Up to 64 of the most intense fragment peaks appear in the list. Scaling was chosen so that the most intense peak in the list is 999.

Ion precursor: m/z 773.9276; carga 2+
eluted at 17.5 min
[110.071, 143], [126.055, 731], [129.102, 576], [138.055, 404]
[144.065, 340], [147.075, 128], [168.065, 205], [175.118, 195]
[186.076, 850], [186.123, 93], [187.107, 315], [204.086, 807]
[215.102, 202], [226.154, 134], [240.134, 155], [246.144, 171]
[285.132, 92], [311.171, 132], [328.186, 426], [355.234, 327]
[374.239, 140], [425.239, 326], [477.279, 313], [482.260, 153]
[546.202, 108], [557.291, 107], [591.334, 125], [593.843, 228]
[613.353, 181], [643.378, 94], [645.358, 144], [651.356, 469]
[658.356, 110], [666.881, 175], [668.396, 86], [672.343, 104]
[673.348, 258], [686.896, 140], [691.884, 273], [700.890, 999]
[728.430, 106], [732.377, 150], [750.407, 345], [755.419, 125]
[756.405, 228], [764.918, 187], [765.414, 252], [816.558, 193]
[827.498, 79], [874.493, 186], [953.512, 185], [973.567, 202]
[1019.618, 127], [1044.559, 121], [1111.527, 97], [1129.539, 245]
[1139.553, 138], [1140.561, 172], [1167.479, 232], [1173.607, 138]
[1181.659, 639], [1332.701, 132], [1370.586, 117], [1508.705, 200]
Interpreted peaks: 700.89 -> b14++, 651.36 -> b13++, 187.11 -> a2, 691.88 -> b14-H2O++, 673.35 -> b7, 765.41 -> prec-NH3++, 215.10 -> b2, 973.57 -> y9, 764.92 -> prec-H2O++, 874.49 -> y8, 666.88 -> y13++, 246.14 -> y2, 645.36 -> y6, 374.24 -> y3, 1173.61 -> b12, 147.08 -> y1, 1044.56 -> b11, 658.36 -> y13-NH3++, 557.29 -> y5-NH3
Proposed sequence: DVSSGKVTKAAEKVQ, 99%
PTMs: none
Formula: C65H115N19O24
Calculated monoisotopic mass: 1545.8362 Da
Mass error: +2.9 ppm
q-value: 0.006
Observed mass: 1545.841 Da

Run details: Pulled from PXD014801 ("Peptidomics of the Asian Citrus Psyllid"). Source species: Diaphorina citri. No protease step here; the peptides were measured undigested. The data come from Orbitrap Fusion Lumos.